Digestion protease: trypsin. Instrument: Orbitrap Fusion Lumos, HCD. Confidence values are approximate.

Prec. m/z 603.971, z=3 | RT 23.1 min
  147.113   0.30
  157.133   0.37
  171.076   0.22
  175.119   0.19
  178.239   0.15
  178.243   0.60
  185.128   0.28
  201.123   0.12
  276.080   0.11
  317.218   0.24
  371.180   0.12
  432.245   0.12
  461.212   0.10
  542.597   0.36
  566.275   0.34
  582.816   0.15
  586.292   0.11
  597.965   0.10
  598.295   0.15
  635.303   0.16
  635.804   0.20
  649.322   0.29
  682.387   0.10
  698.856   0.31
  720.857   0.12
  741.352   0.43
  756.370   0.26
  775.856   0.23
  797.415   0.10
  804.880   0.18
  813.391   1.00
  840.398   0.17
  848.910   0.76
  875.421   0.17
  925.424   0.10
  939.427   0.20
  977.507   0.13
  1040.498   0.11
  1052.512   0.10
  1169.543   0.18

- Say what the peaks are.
  - 813.391: y14(2+)
- 848.910: y15(2+)
- 157.133: a2
- 542.597: y14(3+)
- 566.275: y15(3+)
- 698.856: y12(2+)
- 147.113: y1
- 649.322: y11(2+)
- 185.128: b2
- 756.370: y13(2+)
- 317.218: y3
- 775.856: b14(2+)
- 1169.543: y10
- 804.880: y14-17(2+)
- 840.398: y15-17(2+)
- 598.295: p-17(3+)
- 432.245: y4
- 1040.498: y9
- 682.387: y6
- 597.965: p-18(3+)
- 797.415: y7

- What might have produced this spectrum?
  {"LANDVKENEDHLN[Deamidated]GLK": "almost certain, 99%"}